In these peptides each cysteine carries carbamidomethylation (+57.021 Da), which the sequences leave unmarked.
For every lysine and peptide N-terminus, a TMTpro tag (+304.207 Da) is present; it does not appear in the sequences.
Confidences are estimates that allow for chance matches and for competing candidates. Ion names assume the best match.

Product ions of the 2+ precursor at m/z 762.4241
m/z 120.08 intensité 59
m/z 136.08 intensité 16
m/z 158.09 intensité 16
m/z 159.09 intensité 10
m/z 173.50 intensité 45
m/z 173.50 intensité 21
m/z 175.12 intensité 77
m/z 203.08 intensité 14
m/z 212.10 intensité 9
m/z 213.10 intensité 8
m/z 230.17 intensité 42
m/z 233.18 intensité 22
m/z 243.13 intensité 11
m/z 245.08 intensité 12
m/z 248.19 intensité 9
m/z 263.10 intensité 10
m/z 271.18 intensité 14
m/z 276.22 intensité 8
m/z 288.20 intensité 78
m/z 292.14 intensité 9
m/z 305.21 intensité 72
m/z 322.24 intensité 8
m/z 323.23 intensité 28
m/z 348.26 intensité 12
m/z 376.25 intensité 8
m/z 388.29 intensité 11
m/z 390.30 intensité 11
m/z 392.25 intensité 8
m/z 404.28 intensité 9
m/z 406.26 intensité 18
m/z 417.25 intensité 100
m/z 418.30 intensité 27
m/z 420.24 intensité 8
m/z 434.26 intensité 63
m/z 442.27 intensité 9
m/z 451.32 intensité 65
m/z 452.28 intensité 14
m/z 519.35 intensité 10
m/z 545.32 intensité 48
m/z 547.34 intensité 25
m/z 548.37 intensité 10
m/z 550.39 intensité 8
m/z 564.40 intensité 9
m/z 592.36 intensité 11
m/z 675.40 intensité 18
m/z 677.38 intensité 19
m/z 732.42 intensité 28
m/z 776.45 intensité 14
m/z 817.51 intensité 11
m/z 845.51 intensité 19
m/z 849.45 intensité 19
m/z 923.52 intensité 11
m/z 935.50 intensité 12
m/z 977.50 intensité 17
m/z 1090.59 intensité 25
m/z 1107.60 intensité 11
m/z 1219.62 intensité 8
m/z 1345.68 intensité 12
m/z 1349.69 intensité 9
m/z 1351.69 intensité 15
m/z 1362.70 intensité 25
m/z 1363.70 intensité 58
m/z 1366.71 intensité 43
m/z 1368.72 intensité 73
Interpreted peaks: [(175.12, "y_1+"), (288.20, "y_2+"), (417.25, "y_3+"), (849.45, "y_7+"), (977.50, "y_8+"), (1090.59, "y_9+"), (434.26, "b_1+"), (547.34, "b_2+"), (675.40, "b_3+"), (732.42, "b_4+"), (845.51, "b_5+"), (1107.60, "b_7+"), (158.09, "y_1-NH3+"), (271.18, "y_2-NH3+"), (1219.62, "b_8-NH3+"), (406.26, "a_1+"), (519.35, "a_2+"), (817.51, "a_5+"), (120.08, "Imm-F"), (305.21, "intact tag")]
Potential peptides: {"EIQGLFDELR": "high, 99%"}
Monoisotopic mass: 1522.8316 Da; Precursor error: +1.3 ppm; Explained intensity: 45%; Cleavages seen: 8 of 9; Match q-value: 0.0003; From protein: Mitogen-activated protein kinase kinase kinase 11 (Map3k11, Q66HA1); Protein positions: 403-412; Species: Rattus norvegicus

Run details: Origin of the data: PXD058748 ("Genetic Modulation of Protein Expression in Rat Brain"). Sample origin: Rattus norvegicus. Experimental condition: material: whole brain. The sample was digested using trypsin. Fragmentation was carried out by HCD, with Orbitrap Fusion as the instrument.